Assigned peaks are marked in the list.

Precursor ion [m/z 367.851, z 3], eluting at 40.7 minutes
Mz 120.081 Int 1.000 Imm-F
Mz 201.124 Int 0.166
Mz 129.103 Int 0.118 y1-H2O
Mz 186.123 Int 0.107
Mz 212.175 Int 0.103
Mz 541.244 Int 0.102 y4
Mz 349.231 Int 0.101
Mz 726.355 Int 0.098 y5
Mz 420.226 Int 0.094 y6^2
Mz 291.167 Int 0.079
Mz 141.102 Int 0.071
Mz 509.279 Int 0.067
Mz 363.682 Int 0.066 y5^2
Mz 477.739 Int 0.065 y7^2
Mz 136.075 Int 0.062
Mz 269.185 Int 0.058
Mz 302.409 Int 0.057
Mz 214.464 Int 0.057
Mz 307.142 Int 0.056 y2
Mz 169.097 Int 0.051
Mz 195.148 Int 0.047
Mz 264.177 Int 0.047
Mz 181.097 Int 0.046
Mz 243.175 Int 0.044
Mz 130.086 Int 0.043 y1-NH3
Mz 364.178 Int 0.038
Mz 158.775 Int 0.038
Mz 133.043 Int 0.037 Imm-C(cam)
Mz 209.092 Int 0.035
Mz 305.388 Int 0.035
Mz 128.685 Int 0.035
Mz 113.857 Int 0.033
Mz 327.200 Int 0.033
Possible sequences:
- FDIK[Carbamidomethyl]SFC[Carbamidomethyl]K 90%
Calculated monoisotopic mass: 1100.5325 Da
Intensity explained: 54%
Backbone bonds with an ion: 5 of 7
Observed mass: 1100.531 Da

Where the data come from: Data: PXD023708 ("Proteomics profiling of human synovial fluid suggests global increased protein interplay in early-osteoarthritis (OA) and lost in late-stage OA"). The sample was sourced from Homo sapiens. Digestion was done with trypsin. The measurements used Q Exactive HF-X as the mass spectrometer and HCD for fragmentation.